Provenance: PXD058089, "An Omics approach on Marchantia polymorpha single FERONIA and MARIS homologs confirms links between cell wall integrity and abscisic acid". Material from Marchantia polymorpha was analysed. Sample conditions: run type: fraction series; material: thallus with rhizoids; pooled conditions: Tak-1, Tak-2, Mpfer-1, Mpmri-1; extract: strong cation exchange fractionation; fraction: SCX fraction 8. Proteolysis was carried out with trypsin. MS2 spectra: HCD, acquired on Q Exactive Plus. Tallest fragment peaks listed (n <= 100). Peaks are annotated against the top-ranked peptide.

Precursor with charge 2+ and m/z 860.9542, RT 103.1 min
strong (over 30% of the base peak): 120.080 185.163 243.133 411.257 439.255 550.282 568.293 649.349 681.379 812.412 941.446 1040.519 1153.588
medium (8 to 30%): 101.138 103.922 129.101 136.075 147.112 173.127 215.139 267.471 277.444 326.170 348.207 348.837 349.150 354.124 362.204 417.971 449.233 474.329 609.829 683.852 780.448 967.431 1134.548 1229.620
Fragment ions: y1-H2O+ at 129.101; immonium Y at 136.075; y1+ at 147.112; internal-TL at 215.139; internal-LE at 243.133; b3+ at 326.170; y4+ at 362.204; a4+ at 411.257; b4+ at 439.255; y5+ at 449.233; y6+ at 550.282; b5+ at 568.293; y7+ at 649.349; b6+ at 681.379; b7+ at 780.448; y8+ at 812.412; y9+ at 941.446; y10+ at 1040.519
Peptide: [Gln->pyro-Glu]-QTLLELVEYVTSGTGK, 99%
PTMs: cyclisation to pyroglutamate on the N-terminus
Matched intensity: 66%
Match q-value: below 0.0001
Observed mass: 1719.894 Da